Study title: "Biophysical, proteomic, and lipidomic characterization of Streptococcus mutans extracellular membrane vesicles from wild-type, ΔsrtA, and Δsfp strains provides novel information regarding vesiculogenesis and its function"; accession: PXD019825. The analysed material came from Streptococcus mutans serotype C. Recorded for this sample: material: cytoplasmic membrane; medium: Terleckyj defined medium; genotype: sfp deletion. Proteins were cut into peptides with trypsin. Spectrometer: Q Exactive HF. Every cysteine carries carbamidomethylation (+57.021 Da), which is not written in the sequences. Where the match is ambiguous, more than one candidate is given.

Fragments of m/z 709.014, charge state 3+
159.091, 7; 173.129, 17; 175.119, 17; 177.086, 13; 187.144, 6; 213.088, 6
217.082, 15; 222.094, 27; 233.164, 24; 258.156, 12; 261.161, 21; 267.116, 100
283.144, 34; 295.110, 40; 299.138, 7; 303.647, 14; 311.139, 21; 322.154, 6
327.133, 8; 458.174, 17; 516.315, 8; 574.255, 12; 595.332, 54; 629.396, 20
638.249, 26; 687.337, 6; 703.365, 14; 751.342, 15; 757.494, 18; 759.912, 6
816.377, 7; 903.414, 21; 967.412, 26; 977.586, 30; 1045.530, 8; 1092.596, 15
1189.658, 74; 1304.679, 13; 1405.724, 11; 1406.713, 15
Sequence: IFNNESGLLGISELSNDM(+15.99)R 90%
Modifications: oxidation on M18
Molecular formula: C89H145N25O33S
Intensity explained: 24%
Bond coverage: 7 of 18
From protein: Acetate kinase (ackA, Q8DS57)
Residues: 268-286
Taxon: Streptococcus mutans
Residues whose order the peaks leave open: I1-F2, N3-G10, S12-E13, S15-D17
Assignments:
y1 175.12
a2 233.16
y2-CH4SO 258.16
b2 261.16
y2 322.15
y5-CH4SO 574.26
y5 638.25
y6-CH4SO 687.34
y6 751.34
y8-CH4SO 903.41
y8 967.41
b10 1045.53